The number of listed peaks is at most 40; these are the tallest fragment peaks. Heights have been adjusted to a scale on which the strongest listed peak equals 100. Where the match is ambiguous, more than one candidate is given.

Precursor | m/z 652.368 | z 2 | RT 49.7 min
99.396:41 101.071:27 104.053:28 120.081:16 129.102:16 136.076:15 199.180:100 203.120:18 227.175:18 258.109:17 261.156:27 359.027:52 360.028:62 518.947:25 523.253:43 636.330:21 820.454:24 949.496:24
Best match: LIQEALIFDNK
Confidence: 0.99
Formula: C60H98N14O18; Matched intensity: 58%; Cleavages seen: 6 of 10; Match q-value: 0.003; Precursor neutral mass: 1302.721 Da; Specificity: one end was not made by the enzyme; Residues whose order the peaks leave open: A5-L6, F8-D9, N10-K11
Assignments:
99.396 41 ?
101.071 27 imm Q
104.053 28 ?
120.081 16 imm F
129.102 16 y1-H2O
136.076 15 ?
199.180 100 a2
203.120 18 ?
227.175 18 b2
258.109 17 int QE
261.156 27 y2
359.027 52 ?
360.028 62 ?
518.947 25 ?
523.253 43 y4
636.330 21 y5
820.454 24 y7
949.496 24 y8

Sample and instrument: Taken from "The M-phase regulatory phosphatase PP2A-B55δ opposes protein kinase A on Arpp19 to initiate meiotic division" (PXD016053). The sample originates from Xenopus laevis. The protease used was trypsin. MS used: Q Exactive Plus.